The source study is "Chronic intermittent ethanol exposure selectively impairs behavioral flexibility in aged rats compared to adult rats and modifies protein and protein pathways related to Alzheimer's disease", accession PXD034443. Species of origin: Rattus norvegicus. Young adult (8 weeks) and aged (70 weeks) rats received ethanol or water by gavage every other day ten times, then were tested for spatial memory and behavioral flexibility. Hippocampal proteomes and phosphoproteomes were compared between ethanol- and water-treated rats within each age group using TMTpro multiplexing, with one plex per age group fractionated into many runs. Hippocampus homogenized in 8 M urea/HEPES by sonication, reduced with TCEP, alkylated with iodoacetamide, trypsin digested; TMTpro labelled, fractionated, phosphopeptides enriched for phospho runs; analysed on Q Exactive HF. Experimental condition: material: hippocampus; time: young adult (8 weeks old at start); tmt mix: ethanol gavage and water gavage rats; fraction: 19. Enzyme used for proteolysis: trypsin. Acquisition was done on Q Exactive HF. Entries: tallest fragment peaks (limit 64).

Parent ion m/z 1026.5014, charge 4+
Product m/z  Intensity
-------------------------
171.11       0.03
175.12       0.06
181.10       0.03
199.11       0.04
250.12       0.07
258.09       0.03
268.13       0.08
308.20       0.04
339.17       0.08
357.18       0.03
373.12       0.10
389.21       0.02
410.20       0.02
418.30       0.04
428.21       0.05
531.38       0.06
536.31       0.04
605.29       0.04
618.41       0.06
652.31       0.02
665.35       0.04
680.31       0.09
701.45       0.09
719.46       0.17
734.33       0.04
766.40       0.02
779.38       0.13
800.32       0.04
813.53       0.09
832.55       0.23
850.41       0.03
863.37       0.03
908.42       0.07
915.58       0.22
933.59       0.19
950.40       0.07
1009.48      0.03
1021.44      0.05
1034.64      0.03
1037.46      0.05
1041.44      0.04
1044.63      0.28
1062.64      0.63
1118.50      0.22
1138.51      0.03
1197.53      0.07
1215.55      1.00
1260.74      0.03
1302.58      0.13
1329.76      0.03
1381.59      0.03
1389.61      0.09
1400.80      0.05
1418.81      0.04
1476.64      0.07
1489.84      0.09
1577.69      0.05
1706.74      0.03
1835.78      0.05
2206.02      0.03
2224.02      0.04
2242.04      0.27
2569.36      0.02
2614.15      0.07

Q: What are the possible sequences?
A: [+304.2071]-LLSTITEPTSAAPC[+57.0215]DPPLVEETSSSPPASEESEVDR 99%

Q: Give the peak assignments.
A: 1215.55 y11, 1062.64 b7, 1044.63 b7-H2O, 2242.04 y21, 832.55 b5, 1118.50 y10, 915.58 b6-H2O, 933.59 b6, 719.46 b4, 1302.58 y12, 373.12 int PC[+57.0215]D, 1489.84 b12, 701.45 b4-H2O, 1389.61 y13, 680.31 int PC[+57.0215]DPPL, 1476.64 y14, 2614.15 y24, 950.40 y8, 1197.53 y11-H2O, 618.41 b3, 531.38 b2, 175.12 y1, 1400.80 b11-H2O, 428.21 int PTSAA, 1577.69 y15, 1835.78 y17, 1021.44 y9, 418.30 b1, 199.11 int PT, 605.29 y5, 536.31 int PPLVE, 308.20 int PPL, 1418.81 b11, 734.33 y6, 2224.02 y21-H2O, 665.35 int PPLVEE, 1034.64 a7, 258.09 int PC[+57.0215], 357.18 int PTSA, 171.11 int PT-CO, 1260.74 b9, 1706.74 y16, 1329.76 b10-H2O, 863.37 y7, 181.10 int PT-H2O, 389.21 y3

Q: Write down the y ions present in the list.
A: y1, y3, y5, y6, y7, y8, y9, y10, y11, y12, y13, y14, y15, y16, y17, y21 and y24.

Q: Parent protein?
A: Phosphatidylinositol 3,4,5-trisphosphate-dependent Rac exchanger 1 protein (Prex1, A0A8I6GLR6), residues 1090 to 1125; number of other genes with the same peptide: 1.

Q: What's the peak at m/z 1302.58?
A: That peak, m/z 1302.58, is y12: the last 12 residues (SPPASEESEVDR), charge 1+.

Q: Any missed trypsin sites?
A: None.